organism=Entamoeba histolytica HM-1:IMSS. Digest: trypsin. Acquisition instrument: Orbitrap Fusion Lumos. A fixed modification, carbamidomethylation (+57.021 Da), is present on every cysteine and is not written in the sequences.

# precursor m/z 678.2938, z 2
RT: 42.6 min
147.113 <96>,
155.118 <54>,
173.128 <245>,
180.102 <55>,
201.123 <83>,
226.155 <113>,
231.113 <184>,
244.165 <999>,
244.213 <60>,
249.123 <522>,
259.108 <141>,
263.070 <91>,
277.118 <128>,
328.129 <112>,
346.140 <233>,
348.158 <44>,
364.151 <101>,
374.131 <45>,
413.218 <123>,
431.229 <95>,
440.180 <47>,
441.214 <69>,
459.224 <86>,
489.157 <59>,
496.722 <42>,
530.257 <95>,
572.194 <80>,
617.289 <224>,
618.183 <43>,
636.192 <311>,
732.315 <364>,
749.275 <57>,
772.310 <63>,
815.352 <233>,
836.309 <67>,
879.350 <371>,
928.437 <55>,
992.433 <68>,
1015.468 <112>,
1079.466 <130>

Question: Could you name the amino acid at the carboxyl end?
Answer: The residue is lysine (K).

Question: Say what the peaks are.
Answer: 147.113 [y1 +K], 244.165 [y2 +P], 530.257 [y5 +GND], 617.289 [y6 +S], 732.315 [y7 +D], 879.350 [y8 +M[+15.9949]], 440.180 [y8^2], 992.433 [y9 +I], 496.722 [y9^2], 1079.466 [y10 +S], 277.118 [b2 +EF], 364.151 [b3 +S], 226.155 [y2-H2O], 815.352 [y8-CH4SO], 928.437 [y9-CH4SO], 1015.468 [y10-CH4SO], 259.108 [b2-H2O], 346.140 [b3-H2O], 459.224 [b4-H2O], 249.123 [a2], 173.128 [int SI-CO], 201.123 [int SI], 263.070 [int M[+15.9949]D], 348.158 [int SIM[+15.9949]], 374.131 [int DSGN]

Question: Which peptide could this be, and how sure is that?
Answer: EFSIM[+15.9949]DSGNDPK
P(correct): 0.99

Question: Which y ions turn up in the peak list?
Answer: y1, y2, y5, y6, y7, y8, y9 and y10.

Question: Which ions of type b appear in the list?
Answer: b2 and b3.